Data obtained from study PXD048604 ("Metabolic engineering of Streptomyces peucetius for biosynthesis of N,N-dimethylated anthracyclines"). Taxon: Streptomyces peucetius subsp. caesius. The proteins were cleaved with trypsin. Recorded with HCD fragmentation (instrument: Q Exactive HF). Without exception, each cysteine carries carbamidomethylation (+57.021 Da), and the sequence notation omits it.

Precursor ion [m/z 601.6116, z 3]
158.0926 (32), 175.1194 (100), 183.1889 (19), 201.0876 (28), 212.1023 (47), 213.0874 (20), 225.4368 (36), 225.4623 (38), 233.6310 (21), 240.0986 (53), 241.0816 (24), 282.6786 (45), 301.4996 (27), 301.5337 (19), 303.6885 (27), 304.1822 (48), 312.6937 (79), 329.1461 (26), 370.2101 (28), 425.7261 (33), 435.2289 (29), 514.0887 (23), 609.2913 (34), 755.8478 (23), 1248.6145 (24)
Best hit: QEAEQYADEDHRRR
Chance of being right: 90%
Modified residues: none
Mass error: +2.1 ppm
Matched intensity: 55%
Backbone bonds with an ion: 5 of 13
Protein: Chaperone protein DnaK (dnaK, A0ABY6IB50)
Protein's organism: Streptomyces peucetius
Residues whose order the peaks leave open: Q1-A3, E4-Q5, Y6-E9, H11-R13
Fragment annotation: y(1)-NH3 at 158.0926, y(1) at 175.1194, int. EA at 201.0876, b(2)-H2O at 240.0986, b(2)-NH3 at 241.0816, y(4)-NH3^2+ at 304.1822, y(4)^2+ at 312.6937, b(3) at 329.1461, y(5)^2+ at 370.2101, y(6)-H2O^2+ at 425.7261, y(9)^2+ at 609.2913